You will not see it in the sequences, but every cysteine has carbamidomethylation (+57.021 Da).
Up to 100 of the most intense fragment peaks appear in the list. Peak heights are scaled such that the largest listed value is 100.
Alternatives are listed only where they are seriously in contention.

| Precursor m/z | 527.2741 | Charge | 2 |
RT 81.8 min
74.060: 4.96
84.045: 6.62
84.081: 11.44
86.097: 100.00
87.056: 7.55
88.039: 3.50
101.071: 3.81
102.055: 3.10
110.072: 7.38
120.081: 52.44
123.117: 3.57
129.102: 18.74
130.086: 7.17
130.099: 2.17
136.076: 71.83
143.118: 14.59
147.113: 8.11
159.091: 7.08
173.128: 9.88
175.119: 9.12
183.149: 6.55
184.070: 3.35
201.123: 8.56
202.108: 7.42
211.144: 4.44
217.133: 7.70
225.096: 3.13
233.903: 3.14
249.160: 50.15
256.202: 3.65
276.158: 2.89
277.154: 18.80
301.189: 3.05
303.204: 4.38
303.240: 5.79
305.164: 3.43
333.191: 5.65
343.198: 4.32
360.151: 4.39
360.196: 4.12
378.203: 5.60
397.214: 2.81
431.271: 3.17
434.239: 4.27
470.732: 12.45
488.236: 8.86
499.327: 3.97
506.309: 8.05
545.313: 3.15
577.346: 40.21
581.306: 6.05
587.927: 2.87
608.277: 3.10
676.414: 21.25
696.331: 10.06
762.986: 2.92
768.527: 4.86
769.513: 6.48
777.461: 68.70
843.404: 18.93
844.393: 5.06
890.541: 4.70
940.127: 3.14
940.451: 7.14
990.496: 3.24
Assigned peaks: 147.113 [y1 +K]; 333.191 [y2 +W]; 434.239 [y3 +T]; 581.306 [y4 +F]; 696.331 [y5 +D]; 843.404 [y6 +F]; 940.451 [y7 +P]; 470.732 [y7^2+]; 211.144 [b2 +LP]; 129.102 [y1-H2O]; 130.086 [y1-NH3]; 183.149 [a2]; 74.060 [immonium T]; 84.081 [immonium K-NH3]; 86.097 [immonium L/I]; 88.039 [immonium D]; 120.081 [immonium F]; 159.091 [immonium W]
Best hit: LPFDFTWK 0.98
Modifications: none
Calculated monoisotopic mass: 1052.5331 Da
Precursor error: +0.5 ppm
Intensity explained: 38%
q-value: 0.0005
Source protein: Heterogeneous nuclear ribonucleoprotein M (HNRNPM, P52272)
Position in protein: 660-667
Taxon: Homo sapiens
Observed mass: 1052.534 Da
Termini: one end was not made by the enzyme

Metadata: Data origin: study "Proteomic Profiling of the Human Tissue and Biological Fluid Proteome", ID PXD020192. In terms of species, the sample is from Homo sapiens. Sample conditions: material: frontal cortex; clinical group: normal. The protease here was trypsin. Instrument = Q Exactive HF; fragmentation = HCD.